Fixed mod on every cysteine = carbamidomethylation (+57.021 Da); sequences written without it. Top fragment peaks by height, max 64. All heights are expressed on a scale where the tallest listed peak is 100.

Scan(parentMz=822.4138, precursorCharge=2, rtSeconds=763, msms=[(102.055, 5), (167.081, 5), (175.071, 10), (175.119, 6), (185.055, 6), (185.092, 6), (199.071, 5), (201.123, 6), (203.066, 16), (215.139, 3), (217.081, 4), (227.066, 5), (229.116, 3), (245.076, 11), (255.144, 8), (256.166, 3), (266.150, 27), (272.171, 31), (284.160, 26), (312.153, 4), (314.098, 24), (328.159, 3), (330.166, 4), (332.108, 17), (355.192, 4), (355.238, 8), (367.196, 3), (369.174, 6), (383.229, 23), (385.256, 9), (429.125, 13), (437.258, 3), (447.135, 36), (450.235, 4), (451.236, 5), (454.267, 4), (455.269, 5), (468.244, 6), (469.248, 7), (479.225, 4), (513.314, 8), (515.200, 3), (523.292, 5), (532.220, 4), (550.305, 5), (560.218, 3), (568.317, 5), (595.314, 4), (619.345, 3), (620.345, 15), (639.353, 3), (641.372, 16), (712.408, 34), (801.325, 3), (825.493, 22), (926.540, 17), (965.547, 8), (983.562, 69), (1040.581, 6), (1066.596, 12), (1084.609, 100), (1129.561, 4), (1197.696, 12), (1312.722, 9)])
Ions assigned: 175.119 y1+, 272.171 y2+, 385.256 y3+, 513.314 y4+, 641.372 y5+, 712.408 y6+, 825.493 y7+, 926.540 y8+, 983.562 y9+, 1084.609 y10+, 1197.696 y11+, 1312.722 y12+, 203.066 b2+, 332.108 b3+, 447.135 b4+, 560.218 b5+, 255.144 y2-NH3+, 965.547 y9-H2O+, 1066.596 y10-H2O+, 185.055 b2-H2O+, 314.098 b3-H2O+, 429.125 b4-H2O+, 801.325 b8-H2O+, 175.071 a2+, 532.220 a5+, 199.071 internal SE-H2O, 201.123 internal DI-CO, 215.139 internal IT, 217.081 internal SE, 227.066 internal ED-H2O, 229.116 internal DI, 245.076 internal ED, 312.153 internal DIT-H2O, 328.159 internal AQQ, 330.166 internal DIT, 102.055 immonium E
Possible peptides:
1) DSEDITGTLAQQLPR 0.99
Molecular formula: C68H114N20O27; Precursor mass error: -1.9 ppm; Residues whose order the peaks leave open: D1-S2

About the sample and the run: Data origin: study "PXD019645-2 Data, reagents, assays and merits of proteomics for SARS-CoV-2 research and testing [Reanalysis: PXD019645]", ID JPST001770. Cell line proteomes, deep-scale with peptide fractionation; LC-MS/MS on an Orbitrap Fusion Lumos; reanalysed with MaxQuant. Proteins were digested with trypsin. Spectra from Orbitrap Fusion Lumos.